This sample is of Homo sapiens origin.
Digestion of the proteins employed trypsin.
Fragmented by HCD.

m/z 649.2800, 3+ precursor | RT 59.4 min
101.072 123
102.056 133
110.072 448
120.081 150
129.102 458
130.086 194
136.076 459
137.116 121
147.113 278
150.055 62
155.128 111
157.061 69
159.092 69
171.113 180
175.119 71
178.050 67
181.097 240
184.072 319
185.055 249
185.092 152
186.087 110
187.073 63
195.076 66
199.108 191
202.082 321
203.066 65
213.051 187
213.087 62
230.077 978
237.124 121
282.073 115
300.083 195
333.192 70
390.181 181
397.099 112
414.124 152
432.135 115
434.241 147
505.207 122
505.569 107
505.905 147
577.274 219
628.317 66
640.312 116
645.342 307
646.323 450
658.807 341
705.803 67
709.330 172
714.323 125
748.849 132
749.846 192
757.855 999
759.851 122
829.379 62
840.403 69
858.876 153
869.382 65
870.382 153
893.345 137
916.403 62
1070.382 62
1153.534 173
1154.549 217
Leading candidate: NDSDPTYGQQGHPN[Deamidated]TWK
Posterior probability: 0.98
Elemental formula: C83H116N24O31 | Precursor error: -2.9 ppm | Matched intensity: 69% | Bonds covered: 11 of 16 | Species: Homo sapiens
Peak assignments:
* 101.072 = imm. Q
* 110.072 = imm. H
* 129.102 = y1-H2O
* 130.086 = y1-NH3
* 136.076 = imm. Y
* 147.113 = y1
* 159.092 = imm. W
* 171.113 = int PT-CO
* 181.097 = int PT-H2O
* 185.055 = int DS-H2O
* 185.092 = int DP-CO
* 186.087 = int GQ
* 199.108 = int PT
* 202.082 = a2
* 203.066 = int DS
* 213.051 = b2-NH3
* 213.087 = int DP
* 230.077 = b2
* 300.083 = b3-NH3
* 333.192 = y2
* 414.124 = b4-H2O
* 432.135 = b4
* 434.241 = y3
* 577.274 = y10++
* 628.317 = y5-H2O
* 646.323 = y5
* 658.807 = y11++
* 709.330 = y12++
* 748.849 = y13-H2O++
* 757.855 = y13++
* 840.403 = y7
* 858.876 = y15++
* 916.403 = y16++
* 1153.534 = y10